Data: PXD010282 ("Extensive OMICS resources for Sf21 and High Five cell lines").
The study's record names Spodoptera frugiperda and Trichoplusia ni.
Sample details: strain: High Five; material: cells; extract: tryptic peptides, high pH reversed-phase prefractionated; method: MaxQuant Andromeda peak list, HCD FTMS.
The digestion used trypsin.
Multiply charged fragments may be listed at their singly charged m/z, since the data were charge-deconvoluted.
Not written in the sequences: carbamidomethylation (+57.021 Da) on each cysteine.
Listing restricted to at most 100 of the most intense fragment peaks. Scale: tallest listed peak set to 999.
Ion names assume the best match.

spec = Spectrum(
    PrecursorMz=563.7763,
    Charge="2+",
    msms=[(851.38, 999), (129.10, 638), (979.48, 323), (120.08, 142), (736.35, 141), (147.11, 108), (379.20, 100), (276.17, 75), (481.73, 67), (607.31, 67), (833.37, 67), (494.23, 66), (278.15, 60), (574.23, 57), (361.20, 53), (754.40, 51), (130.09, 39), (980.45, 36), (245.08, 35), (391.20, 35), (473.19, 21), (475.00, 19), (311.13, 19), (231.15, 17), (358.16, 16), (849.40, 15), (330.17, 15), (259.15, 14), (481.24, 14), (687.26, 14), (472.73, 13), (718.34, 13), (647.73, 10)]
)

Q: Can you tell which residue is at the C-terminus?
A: K = lysine.

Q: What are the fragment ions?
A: 851.38 (y7); 129.10 (y1-H2O); 979.48 (y8); 120.08 (imm F); 736.35 (y6); 147.11 (y1); 379.20 (y3); 276.17 (b2); 481.73 (b8-H2O^2); 607.31 (y5); 833.37 (y7-H2O); 494.23 (y4); 278.15 (y2); 361.20 (y3-H2O); 130.09 (y1-NH3); 980.45 (b8); 245.08 (int DE); 391.20 (b3); 473.19 (int DELD); 358.16 (int DEL); 849.40 (b7); 330.17 (int LDT); 259.15 (b2-NH3); 481.24 (y8-H2O^2); 718.34 (y6-H2O)

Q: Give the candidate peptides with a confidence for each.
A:
* FKDELDTMK (almost certain)